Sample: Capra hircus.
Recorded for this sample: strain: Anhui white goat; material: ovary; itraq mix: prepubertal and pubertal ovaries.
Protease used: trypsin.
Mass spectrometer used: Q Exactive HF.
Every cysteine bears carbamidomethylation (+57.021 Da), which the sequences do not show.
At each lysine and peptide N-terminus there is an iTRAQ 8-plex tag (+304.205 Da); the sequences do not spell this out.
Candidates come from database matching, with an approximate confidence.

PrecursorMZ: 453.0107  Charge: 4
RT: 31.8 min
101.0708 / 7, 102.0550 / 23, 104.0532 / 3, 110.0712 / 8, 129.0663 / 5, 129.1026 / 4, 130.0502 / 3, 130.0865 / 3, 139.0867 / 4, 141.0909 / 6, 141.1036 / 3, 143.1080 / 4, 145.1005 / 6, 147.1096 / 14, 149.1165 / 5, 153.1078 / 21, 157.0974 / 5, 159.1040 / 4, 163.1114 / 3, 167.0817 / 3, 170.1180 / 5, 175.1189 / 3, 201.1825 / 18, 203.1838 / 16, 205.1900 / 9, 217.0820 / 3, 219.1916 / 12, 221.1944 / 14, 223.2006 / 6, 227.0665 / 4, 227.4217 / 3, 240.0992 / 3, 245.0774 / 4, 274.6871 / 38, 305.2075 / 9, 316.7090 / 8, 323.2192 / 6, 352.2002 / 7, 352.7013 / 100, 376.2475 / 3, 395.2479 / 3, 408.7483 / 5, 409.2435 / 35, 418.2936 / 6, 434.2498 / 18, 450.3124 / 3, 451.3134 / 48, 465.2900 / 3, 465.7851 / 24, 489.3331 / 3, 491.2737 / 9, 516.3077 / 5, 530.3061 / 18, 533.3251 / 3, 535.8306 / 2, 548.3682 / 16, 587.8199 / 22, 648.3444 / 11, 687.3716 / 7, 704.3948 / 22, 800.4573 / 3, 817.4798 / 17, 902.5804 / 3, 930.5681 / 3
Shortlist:
#1 RAGDLLEDSPK: near certain, 99%
Modifications: only the fixed ones
Elemental formula: C64[13C]14H133N21[15N]2O25
Calculated monoisotopic mass: 1808.0253 Da
Intensity explained: 58%
Bonds covered: 7 of 10
Order not shown by the fragments: R1-D4
Peak assignments:
101.0708 / 7 (int. AG-CO), 102.0550 / 23 (E immonium), 104.0532 / 3 (none), 110.0712 / 8 (none), 129.0663 / 5 (int. AG), 129.1026 / 4 (none), 130.0502 / 3 (none), 130.0865 / 3 (none), 139.0867 / 4 (none), 141.0909 / 6 (none), 141.1036 / 3 (none), 143.1080 / 4 (none), 145.1005 / 6 (none), 147.1096 / 14 (none), 149.1165 / 5 (none), 153.1078 / 21 (none), 157.0974 / 5 (none), 159.1040 / 4 (none), 163.1114 / 3 (none), 167.0817 / 3 (none), 170.1180 / 5 (none), 175.1189 / 3 (none), 201.1825 / 18 (none), 203.1838 / 16 (none), 205.1900 / 9 (none), 217.0820 / 3 (int. ED-CO), 219.1916 / 12 (none), 221.1944 / 14 (none), 223.2006 / 6 (none), 227.0665 / 4 (int. ED-H2O), 227.4217 / 3 (none), 240.0992 / 3 (none), 245.0774 / 4 (int. ED), 274.6871 / 38 (y2++), 305.2075 / 9 (none), 316.7090 / 8 (none), 323.2192 / 6 (none), 352.2002 / 7 (none), 352.7013 / 100 (b4++), 376.2475 / 3 (none), 395.2479 / 3 (none), 408.7483 / 5 (none), 409.2435 / 35 (b5++), 418.2936 / 6 (none), 434.2498 / 18 (none), 450.3124 / 3 (none), 451.3134 / 48 (y1+), 465.2900 / 3 (none), 465.7851 / 24 (b6++), 489.3331 / 3 (none), 491.2737 / 9 (none), 516.3077 / 5 (none), 530.3061 / 18 (b7++), 533.3251 / 3 (none), 535.8306 / 2 (none), 548.3682 / 16 (y2+), 587.8199 / 22 (b8++), 648.3444 / 11 (none), 687.3716 / 7 (b4-NH3+), 704.3948 / 22 (b4+), 800.4573 / 3 (b5-NH3+), 817.4798 / 17 (b5+), 902.5804 / 3 (none), 930.5681 / 3 (b6+)